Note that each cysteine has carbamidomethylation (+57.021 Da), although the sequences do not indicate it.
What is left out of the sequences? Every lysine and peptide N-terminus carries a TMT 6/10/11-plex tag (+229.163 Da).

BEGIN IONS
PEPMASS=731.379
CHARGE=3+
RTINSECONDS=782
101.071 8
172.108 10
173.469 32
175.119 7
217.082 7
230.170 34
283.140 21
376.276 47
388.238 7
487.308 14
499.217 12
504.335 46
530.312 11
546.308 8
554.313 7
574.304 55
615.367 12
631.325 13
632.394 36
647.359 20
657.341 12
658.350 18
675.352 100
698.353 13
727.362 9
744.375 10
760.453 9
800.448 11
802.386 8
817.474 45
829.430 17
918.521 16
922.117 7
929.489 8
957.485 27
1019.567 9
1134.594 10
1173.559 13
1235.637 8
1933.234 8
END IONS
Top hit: SAGETPGQTDTTGQQQK
Estimated confidence: 99%
Alternatives: none
Formula: C84[13C]8H152N24[15N]2O35
Share of listed intensity explained: 80%
Backbone bonds with an ion: 13 of 16
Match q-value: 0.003
Protein match: Early meiotic induction protein 1 (CTHT_0007440, G0RYP7)
Protein positions: 100-116
Protein's organism: Chaetomium thermophilum
Measured neutral mass: 2191.115 Da
Residues whose order the peaks leave open: S1-A2, G3-E4, P6-G7
Fragment annotation: {"imm(Q)": 101.071, "internal-TD": 217.082, "whole tag": 230.170, "internal-PGQ": 283.140, "y1": 376.276, "b2": 388.238, "y2-NH3": 487.308, "internal-PGQTD": 499.217, "y2": 504.335, "a4": 546.308, "b4": 574.304, "y3-NH3": 615.367, "y3": 632.394, "a5": 647.359, "b5-H2O": 657.341, "b5": 675.352, "y4": 760.453, "y5-NH3": 800.448, "y5": 817.474, "b7": 829.430, "y6": 918.521, "a8": 929.489, "b8": 957.485, "y7": 1019.567, "y8": 1134.594, "b10": 1173.559, "y9": 1235.637}

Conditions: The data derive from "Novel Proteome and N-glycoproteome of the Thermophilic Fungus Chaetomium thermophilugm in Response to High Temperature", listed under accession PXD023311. Source organism: Thermochaetoides thermophila. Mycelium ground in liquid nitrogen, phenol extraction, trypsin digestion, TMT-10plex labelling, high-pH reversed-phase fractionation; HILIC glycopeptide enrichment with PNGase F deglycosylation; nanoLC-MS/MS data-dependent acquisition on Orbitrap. Experimental condition: strain: CGMCC 3.17990; material: mycelium; medium: CCM medium; time: 3 days growth; temperature: 30, 50 and 55 °C mixed in one TMT set; fraction: 2. Digestion was done with trypsin. Instrument = Q Exactive Plus; fragmentation = HCD.